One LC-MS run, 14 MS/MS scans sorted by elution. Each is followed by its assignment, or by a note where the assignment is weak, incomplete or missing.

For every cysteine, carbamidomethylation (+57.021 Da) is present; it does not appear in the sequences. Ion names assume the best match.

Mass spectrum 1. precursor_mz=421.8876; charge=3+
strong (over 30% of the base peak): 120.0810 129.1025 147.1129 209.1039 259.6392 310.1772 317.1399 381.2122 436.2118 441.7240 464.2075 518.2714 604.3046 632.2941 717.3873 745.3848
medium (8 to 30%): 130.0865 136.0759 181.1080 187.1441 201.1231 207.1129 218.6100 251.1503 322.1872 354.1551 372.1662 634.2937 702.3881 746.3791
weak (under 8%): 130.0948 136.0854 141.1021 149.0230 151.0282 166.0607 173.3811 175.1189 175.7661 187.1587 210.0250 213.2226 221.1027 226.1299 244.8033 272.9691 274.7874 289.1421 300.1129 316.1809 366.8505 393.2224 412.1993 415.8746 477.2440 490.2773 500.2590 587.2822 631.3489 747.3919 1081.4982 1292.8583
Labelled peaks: 464.2075 b(3) | 120.0810 F immonium | 632.2941 b(5) | 129.1025 y(1)-H2O | 209.1039 HA internal | 745.3848 b(6) | 518.2714 y(4) | 317.1399 b(2) | 436.2118 a(3) | 259.6392 y(4) 2+ | 717.3873 a(6) | 147.1129 y(1) | 441.7240 b(7) 2+ | 381.2122 y(3) | 604.3046 a(5) | 310.1772 y(2) | 322.1872 AIH internal | 136.0759 Y immonium | 130.0865 y(1)-NH3 | 181.1080 HA-CO internal | 372.1662 HAY internal | 702.3881 y(6) | 251.1503 IH internal | 477.2440 b(8) 2+ | 300.1129 b(2)-NH3 | 500.2590 y(4)-H2O | 631.3489 y(5) | 393.2224 AIHA internal | 490.2773 PAIHA internal | 415.8746 precursor-NH3 3+ | 316.1809 y(5) 2+ | 289.1421 a(2)
Shortlist:
* RCFPAIHAYK as its M+1 isotope: 90%

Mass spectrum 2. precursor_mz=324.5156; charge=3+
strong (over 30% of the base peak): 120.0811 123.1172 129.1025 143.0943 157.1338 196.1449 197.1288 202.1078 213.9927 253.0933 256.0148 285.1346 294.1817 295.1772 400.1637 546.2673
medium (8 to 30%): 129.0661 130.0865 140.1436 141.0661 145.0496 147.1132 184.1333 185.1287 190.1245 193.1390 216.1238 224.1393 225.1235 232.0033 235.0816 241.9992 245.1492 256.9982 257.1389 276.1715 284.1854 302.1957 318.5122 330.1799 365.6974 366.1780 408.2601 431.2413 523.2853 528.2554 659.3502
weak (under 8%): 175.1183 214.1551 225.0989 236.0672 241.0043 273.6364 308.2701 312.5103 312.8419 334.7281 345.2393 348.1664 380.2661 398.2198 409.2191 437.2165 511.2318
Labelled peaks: 546.2673 y(4) | 295.1772 b(3)-H2O | 294.1817 y(2) | 120.0811 F immonium | 400.1637 DHF internal | 129.1025 y(1)-H2O | 224.1393 b(2)-H2O | 431.2413 y(3) | 523.2853 b(5)-H2O | 147.1132 y(1) | 130.0865 y(1)-NH3 | 330.1799 y(5) 2+ | 659.3502 y(5) | 366.1780 LDH internal | 216.1238 y(3) 2+ | 408.2601 b(4)-H2O | 528.2554 y(4)-H2O | 365.6974 y(6) 2+ | 225.1235 b(2)-NH3 | 318.5122 precursor-H2O 3+ | 276.1715 y(2)-H2O | 214.1551 a(2) | 273.6364 y(4) 2+ | 437.2165 ALDH internal
Shortlist:
* QLALDHFK: 99%

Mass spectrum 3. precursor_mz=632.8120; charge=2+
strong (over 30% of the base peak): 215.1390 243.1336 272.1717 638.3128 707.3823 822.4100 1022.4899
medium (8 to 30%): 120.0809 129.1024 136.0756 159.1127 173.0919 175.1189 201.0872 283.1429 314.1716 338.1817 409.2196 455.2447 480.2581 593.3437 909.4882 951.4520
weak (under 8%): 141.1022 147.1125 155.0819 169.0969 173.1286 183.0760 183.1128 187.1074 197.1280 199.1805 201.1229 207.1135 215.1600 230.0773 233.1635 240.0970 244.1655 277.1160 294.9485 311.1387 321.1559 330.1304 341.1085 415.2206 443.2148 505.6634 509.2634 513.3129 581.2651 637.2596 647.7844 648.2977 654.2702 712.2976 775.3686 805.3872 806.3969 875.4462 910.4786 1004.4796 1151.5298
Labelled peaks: no ion series assigned
Shortlist: unidentified
Some peaks fit a peptide that may have been co-isolated: LEAENNLAAYR, 2+, precursor 632.32. Ions: 175.1189 y(1) | 243.1336 b(2) | 314.1716 b(3) | 338.1817 y(2) | 409.2196 y(3) | 443.2148 b(4) | 480.2581 y(4) | 593.3437 y(5) | 707.3823 y(6)

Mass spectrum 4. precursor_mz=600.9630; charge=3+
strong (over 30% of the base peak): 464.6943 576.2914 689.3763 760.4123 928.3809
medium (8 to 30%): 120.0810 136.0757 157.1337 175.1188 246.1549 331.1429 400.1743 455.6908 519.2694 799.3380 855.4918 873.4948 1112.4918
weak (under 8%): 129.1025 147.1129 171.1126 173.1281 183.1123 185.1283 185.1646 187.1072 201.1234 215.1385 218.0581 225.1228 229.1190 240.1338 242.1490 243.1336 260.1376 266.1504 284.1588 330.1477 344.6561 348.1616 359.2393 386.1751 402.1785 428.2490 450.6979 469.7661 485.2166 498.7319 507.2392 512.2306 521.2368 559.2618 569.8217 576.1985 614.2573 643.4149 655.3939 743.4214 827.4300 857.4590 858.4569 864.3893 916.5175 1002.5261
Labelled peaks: 576.2914 y(5) | 689.3763 y(6) | 760.4123 y(7) | 928.3809 b(8) | 464.6943 b(8) 2+ | 175.1188 y(1) | 519.2694 y(4) | 246.1549 y(2) | 799.3380 b(7) | 157.1337 LA-CO internal | 1112.4918 b(10) | 400.1743 b(7) 2+ | 455.6908 b(8)-H2O 2+ | 331.1429 LGC internal | 873.4948 y(8) | 521.2368 b(9) 2+ | 359.2393 y(3) | 201.1234 TV internal | 185.1283 LA internal | 330.1477 b(3)-H2O | 614.2573 b(5) | 485.2166 b(4) | 173.1281 TV-CO internal | 183.1123 TV-H2O internal | 215.1385 EL-CO internal | 348.1616 b(3) | 218.0581 GC internal | 402.1785 ALGC internal | 260.1376 y(4) 2+ | 559.2618 y(5)-NH3 | 243.1336 EL internal | 225.1228 EL-H2O internal | 512.2306 b(9)-H2O 2+ | 242.1490 ALG internal | 284.1588 b(3)-CH4SO | 171.1126 LG internal
Shortlist:
* M(+15.99)TVHEGQELALGCLAR: 99%

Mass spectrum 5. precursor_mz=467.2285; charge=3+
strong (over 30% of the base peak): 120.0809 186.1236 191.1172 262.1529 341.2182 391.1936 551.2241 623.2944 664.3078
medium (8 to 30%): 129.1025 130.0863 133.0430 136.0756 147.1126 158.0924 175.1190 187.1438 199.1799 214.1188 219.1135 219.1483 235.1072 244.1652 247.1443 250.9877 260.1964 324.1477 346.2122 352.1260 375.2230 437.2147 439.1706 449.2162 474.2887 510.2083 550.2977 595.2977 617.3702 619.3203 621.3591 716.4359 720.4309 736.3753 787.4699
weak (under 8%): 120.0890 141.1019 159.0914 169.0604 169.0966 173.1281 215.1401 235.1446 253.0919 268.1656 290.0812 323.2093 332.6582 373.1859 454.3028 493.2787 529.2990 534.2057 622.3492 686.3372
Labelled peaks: 551.2241 y(4) | 623.2944 b(5) | 262.1529 y(2) | 664.3078 y(5) | 391.1936 y(3) | 175.1190 y(1) | 736.3753 b(6) | 510.2083 b(4) | 324.1477 b(2) | 595.2977 a(5) | 437.2147 HDAL internal | 133.0430 C(cam) immonium | 439.1706 b(3) | 158.0924 y(1)-NH3 | 159.0914 W immonium | 373.1859 y(3)-H2O | 332.6582 y(5) 2+
Shortlist:
* WHDALLLCESR: 90%

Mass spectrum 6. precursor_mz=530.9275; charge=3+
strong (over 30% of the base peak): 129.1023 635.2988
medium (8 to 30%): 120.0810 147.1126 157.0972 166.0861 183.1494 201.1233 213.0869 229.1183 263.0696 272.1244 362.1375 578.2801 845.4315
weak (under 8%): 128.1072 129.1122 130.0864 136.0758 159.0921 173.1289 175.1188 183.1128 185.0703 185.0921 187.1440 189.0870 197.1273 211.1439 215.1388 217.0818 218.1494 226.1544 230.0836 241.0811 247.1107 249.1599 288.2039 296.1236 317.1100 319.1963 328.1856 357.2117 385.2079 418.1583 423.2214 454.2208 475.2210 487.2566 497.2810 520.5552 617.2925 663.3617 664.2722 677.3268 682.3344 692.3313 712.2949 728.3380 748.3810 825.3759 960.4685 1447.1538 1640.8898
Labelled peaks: 129.1023 a(2) | 635.2988 y(7) | 201.1233 y(2)-NH3 | 157.0972 b(2) | 845.4315 y(9) | 272.1244 b(3) | 147.1126 y(1) | 362.1375 VM(+15.99)D internal | 263.0696 M(+15.99)D internal | 183.1494 PL-CO internal | 229.1183 DI internal | 213.0869 DP internal | 578.2801 y(6) | 319.1963 y(3) | 130.0864 y(1)-NH3 | 748.3810 y(8) | 385.2079 b(4) | 218.1494 y(2) | 825.3759 b(8)-H2O | 960.4685 y(10) | 475.2210 DIVM(+15.99) internal | 189.0870 DT-CO internal | 328.1856 VDI internal | 357.2117 a(4) | 423.2214 y(9) 2+ | 211.1439 PL internal | 217.0818 DT internal | 185.0921 DP-CO internal | 247.1107 VM(+15.99) internal | 617.2925 y(7)-H2O | 317.1100 GGSD internal
Shortlist:
* GVDIVM(+15.99)DPLGGSDTAK: 99%

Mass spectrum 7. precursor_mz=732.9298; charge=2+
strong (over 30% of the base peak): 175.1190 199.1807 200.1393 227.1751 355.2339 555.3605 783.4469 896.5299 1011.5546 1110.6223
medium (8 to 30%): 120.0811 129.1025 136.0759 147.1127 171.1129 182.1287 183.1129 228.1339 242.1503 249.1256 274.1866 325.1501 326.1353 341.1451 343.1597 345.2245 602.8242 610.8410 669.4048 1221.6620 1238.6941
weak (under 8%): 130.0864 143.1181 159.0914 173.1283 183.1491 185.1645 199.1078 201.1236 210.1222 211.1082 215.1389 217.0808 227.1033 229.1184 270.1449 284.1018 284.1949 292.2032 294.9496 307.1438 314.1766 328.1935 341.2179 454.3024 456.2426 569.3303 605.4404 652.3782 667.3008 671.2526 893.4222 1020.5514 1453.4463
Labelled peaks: 199.1807 a(2) | 1011.5546 y(9) | 355.2339 b(3) | 1110.6223 y(10) | 555.3605 y(5) | 175.1190 y(1) | 227.1751 b(2) | 783.4469 y(7) | 896.5299 y(8) | 200.1393 QV-CO internal | 610.8410 y(11)-H2O 2+ | 669.4048 y(6) | 345.2245 y(3) | 1238.6941 y(11) | 242.1503 IQ internal | 228.1339 QV internal | 343.1597 QVD internal | 274.1866 y(2) | 1221.6620 y(11)-NH3 | 171.1129 AV internal | 456.2426 IQVD internal | 143.1181 AV-CO internal | 201.1236 DL-CO internal | 284.1949 IAV internal | 652.3782 y(6)-NH3 | 454.3024 b(4) | 229.1184 DL internal | 569.3303 b(5) | 341.2179 IQV internal
Shortlist:
* LIQVDLNNPIAVR: 99%

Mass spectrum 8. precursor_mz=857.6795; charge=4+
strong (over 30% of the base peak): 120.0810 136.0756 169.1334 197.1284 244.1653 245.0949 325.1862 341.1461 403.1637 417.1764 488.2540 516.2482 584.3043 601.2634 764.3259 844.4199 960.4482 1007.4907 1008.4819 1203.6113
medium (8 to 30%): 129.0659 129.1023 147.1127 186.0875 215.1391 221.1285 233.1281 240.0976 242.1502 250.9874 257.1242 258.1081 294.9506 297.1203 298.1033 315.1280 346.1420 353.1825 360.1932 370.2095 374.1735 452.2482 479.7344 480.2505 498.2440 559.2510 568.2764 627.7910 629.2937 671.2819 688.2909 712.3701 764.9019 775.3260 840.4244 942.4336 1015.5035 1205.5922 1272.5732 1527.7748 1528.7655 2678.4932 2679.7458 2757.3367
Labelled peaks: 325.1862 PVQ internal | 584.3043 y(5) | 244.1653 y(2) | 516.2482 PM(+15.99)TGI internal | 844.4199 y(7) | 341.1461 PQD internal | 488.2540 QPVY internal | 1203.6113 y(10) | 136.0756 Y immonium | 1007.4907 y(8) | 601.2634 PYPQD internal | 120.0810 F immonium | 403.1637 PM(+15.99)TG internal | 346.1420 PM(+15.99)T internal | 568.2764 b(5)-NH3 | 315.1280 EGQ internal | 1528.7655 y(13) isotope | 129.1023 y(1)-H2O | 1527.7748 y(13) | 147.1127 y(1) | 370.2095 b(3) | 374.1735 PFE internal | 240.0976 b(2)-NH3 | 688.2909 PFEGQE internal | 353.1825 b(3)-NH3 | 480.2505 b(4)-H2O | 297.1203 EGQ-H2O internal | 360.1932 PVY internal | 1272.5732 b(11) | 257.1242 b(2) | 559.2510 PFEGQ internal
Shortlist:
* QQLQSPFEGQEIPM(+15.99)TGIPVQPVYPYPQDPK: 90%

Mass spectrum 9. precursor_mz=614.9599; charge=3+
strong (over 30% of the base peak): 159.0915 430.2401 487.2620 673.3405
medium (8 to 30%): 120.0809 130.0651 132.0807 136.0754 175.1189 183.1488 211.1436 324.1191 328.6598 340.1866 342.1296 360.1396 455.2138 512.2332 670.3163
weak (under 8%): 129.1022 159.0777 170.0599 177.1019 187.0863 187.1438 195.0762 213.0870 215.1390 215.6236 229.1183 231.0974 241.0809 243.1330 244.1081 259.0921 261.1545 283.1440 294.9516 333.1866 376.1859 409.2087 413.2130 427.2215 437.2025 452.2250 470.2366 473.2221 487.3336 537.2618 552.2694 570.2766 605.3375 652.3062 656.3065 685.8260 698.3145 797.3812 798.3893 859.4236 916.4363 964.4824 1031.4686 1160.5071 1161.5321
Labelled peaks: 159.0915 W immonium | 487.2620 y(5) | 673.3405 y(6) | 430.2401 y(4) | 342.1296 b(3)-H2O | 455.2138 b(4)-H2O | 183.1488 LP-CO internal | 340.1866 PLE internal | 211.1436 LP internal | 175.1189 y(1) | 328.6598 y(6)-NH3 2+ | 512.2332 PLEDG internal | 360.1396 b(3) | 215.6236 y(4) 2+ | 916.4363 y(8) | 241.0809 b(2)-H2O | 333.1866 y(3) | 470.2366 y(5)-NH3 | 231.0974 a(2) | 413.2130 y(4)-NH3 | 259.0921 b(2) | 1031.4686 y(9) | 698.3145 PLEDGW internal | 215.1390 TL internal | 859.4236 y(7) | 473.2221 b(4) | 1160.5071 y(10) | 685.8260 y(12) 2+ | 187.1438 TL-CO internal | 552.2694 b(5)-H2O | 243.1330 LE internal | 570.2766 b(5) | 159.0777 GT internal | 244.1081 GW internal
Shortlist:
* EETLPLEDGWWGPGTR: 99%

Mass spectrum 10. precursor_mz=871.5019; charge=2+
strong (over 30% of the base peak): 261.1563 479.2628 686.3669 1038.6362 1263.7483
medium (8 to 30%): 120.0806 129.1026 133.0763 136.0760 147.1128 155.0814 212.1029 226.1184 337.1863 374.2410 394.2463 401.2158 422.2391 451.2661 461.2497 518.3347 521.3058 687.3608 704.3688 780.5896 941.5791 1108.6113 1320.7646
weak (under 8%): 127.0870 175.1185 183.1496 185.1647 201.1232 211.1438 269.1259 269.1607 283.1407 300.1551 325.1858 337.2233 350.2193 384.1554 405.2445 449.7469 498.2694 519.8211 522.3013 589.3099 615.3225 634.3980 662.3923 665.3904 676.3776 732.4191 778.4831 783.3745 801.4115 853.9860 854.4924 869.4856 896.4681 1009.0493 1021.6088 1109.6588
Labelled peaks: 1038.6362 y(9) | 1263.7483 y(12) | 686.3669 b(9)-H2O | 261.1563 y(2) | 479.2628 b(6) | 461.2497 b(6)-H2O | 120.0806 F immonium | 129.1026 y(1)-H2O | 422.2391 b(5) | 1320.7646 y(13) | 521.3058 y(4) | 704.3688 b(9) | 941.5791 y(8) | 374.2410 y(3) | 394.2463 a(5) | 1108.6113 b(13) | 155.0814 b(2) | 518.3347 PPPLL internal | 147.1128 y(1) | 212.1029 b(3) | 226.1184 PGA internal | 451.2661 a(6) | 127.0870 a(2) | 1109.6588 y(10) | 183.1496 PL-CO internal | 634.3980 y(5) | 1021.6088 y(9)-NH3 | 211.1438 PL internal | 676.3776 a(9) | 283.1407 GPGA internal | 325.1858 GPLG internal | 519.8211 y(9) 2+ | 801.4115 b(10) | 615.3225 b(8)-H2O
Shortlist:
* GPGPLGPGAPPPLLFLNK: 98%

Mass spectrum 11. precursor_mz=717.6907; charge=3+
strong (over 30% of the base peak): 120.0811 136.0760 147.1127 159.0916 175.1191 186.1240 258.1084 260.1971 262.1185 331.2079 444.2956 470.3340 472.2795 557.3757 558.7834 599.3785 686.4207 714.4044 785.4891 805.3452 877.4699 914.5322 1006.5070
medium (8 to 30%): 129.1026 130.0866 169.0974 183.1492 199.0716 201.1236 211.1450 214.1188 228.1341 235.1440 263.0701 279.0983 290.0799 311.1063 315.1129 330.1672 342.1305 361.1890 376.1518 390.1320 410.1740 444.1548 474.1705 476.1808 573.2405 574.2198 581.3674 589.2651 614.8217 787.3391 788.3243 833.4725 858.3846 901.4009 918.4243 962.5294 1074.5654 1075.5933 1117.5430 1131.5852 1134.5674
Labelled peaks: 470.3340 y(4) | 136.0760 Y immonium | 186.1240 a(2) | 877.4699 y(7) | 714.4044 y(6) | 599.3785 y(5) | 558.7834 y(9)-H2O 2+ | 260.1971 y(2) | 805.3452 b(7) | 147.1127 y(1) | 258.1084 QE internal | 1006.5070 y(8) | 183.1492 PI-CO internal | 901.4009 b(8)-NH3 | 918.4243 b(8) | 1134.5674 y(9) | 211.1450 PI internal | 476.1808 b(4) | 129.1026 y(1)-H2O | 1117.5430 y(9)-NH3 | 228.1341 VQ internal | 589.2651 b(5) | 130.0866 y(1)-NH3 | 376.1518 DM(+15.99)L internal | 581.3674 y(5)-H2O | 342.1305 DEP internal | 263.0701 DM(+15.99) internal | 201.1236 LS internal | 214.1188 b(2) | 279.0983 YD internal | 330.1672 LSE internal
Shortlist:
* NVDM(+15.99)LSELVQEYDEPILK: 99%

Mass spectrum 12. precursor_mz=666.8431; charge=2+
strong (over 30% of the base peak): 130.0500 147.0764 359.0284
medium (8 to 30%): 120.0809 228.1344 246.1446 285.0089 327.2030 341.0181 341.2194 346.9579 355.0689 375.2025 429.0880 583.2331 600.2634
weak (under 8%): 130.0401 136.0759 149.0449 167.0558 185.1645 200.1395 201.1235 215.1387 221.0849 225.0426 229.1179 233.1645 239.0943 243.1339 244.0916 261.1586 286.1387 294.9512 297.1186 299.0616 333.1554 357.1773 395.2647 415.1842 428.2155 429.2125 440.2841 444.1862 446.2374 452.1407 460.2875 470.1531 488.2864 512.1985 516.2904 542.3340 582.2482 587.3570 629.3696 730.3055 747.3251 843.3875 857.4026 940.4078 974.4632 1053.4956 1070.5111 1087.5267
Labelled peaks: no ion series assigned
Shortlist: unassigned

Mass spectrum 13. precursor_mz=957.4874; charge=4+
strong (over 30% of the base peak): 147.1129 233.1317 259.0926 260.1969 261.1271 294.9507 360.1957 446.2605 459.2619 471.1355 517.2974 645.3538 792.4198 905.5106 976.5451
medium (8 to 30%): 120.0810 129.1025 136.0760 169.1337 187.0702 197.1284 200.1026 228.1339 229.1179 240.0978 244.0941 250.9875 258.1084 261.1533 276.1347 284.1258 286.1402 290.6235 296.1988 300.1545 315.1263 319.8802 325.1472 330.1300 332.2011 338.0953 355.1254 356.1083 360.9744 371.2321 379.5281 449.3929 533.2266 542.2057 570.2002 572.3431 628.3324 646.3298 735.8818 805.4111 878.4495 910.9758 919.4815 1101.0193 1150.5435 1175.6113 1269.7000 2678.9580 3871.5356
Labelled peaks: 792.4198 y(7) | 360.1957 b(3) | 233.1317 a(2) | 446.2605 y(4) | 261.1271 b(2) | 905.5106 y(8) | 147.1129 y(1) | 645.3538 y(6) | 517.2974 y(5) | 976.5451 y(9) | 260.1969 y(2) | 459.2619 b(4) | 120.0810 F immonium | 628.3324 y(6)-NH3 | 229.1179 ID internal | 572.3431 b(5) | 197.1284 b(2)-CH4SO | 258.1084 AGE internal | 1269.7000 b(11) | 228.1339 QV internal | 296.1988 b(3)-CH4SO | 276.1347 FQ internal | 200.1026 QA internal | 300.1545 AID internal | 240.0978 AGE-H2O internal | 332.2011 a(3) | 371.2321 y(3)-H2O | 129.1025 y(1)-H2O | 187.0702 DA internal
Shortlist:
* M(+15.99)LVVLLQANRDPDTAIDDAQVELDAQALFQAGELK: 90%

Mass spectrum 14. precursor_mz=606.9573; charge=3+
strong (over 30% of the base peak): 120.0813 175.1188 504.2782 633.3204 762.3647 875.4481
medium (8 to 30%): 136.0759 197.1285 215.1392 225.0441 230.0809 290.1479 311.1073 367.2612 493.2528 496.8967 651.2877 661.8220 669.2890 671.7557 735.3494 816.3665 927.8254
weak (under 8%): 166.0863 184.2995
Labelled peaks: 120.0813 F immonium | 762.3647 y(6) | 504.2782 y(4) | 875.4481 y(7) | 175.1188 y(1) | 633.3204 y(5) | 651.2877 b(6)-H2O | 669.2890 b(6) | 215.1392 TI internal | 816.3665 b(7) | 136.0759 Y immonium | 197.1285 TI-H2O internal | 493.2528 y(8)-H2O 2+ | 290.1479 y(2) | 311.1073 b(2)
Shortlist:
* YM(+15.99)TISGFQIEETIDR: 99%

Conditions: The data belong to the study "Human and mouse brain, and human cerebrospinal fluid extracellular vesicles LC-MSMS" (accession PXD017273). Organisms in this study: Homo sapiens and Mus musculus. CSF EVs isolated with MagCapture Exosome Isolation Kit PS; short SDS-PAGE run, in-gel trypsin digestion; NanoAcquity nanoLC on Magic C18AQ, 60 min gradient; Q Exactive positive ESI, top-10 DDA HCD. Recorded for this sample: material: cerebrospinal fluid extracellular vesicles; extract: phosphatidylserine affinity capture (MagCapture), in-gel digestion. The digesting enzyme was trypsin. The spectra come from Q Exactive HF, and fragmentation was by HCD.